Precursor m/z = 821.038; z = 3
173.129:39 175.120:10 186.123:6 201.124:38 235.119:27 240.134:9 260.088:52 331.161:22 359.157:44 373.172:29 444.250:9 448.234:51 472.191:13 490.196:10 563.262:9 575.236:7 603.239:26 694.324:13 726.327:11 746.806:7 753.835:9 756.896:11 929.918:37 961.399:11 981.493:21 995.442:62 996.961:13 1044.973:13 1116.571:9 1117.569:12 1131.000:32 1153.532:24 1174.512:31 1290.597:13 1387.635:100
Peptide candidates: {"ISGDVMGNYHPHGDAAIYDAMAR": "99%"}
Modified residues: none | Elemental formula: C105H157N31O34S2 | Matched intensity: 82% | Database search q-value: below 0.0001 | Order not shown by the fragments: G3-D4, G7-H10, G13-D14, A15-I17, A20-A22
Ions assigned: 175.120 [y1] | 448.234 [y4] | 563.262 [y5] | 726.327 [y6] | 981.493 [y9] | 1153.532 [y11] | 1290.597 [y12] | 1387.635 [y13] | 694.324 [y13^2] | 929.918 [y17^2] | 995.442 [y18^2] | 1044.973 [y19^2] | 1131.000 [y21^2] | 1174.512 [y22^2] | 201.124 [b2] | 373.172 [b4] | 240.134 [b3-H2O] | 173.129 [a2] | 235.119 [internal-HP] | 260.088 [internal-SGD] | 359.157 [internal-SGDV] | 472.191 [internal-GNYH]

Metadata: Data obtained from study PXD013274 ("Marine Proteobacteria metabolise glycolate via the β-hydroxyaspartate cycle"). The biological material was derived from Paracoccus denitrificans PD1222. The digestion used trypsin. Which instrument? Q Exactive.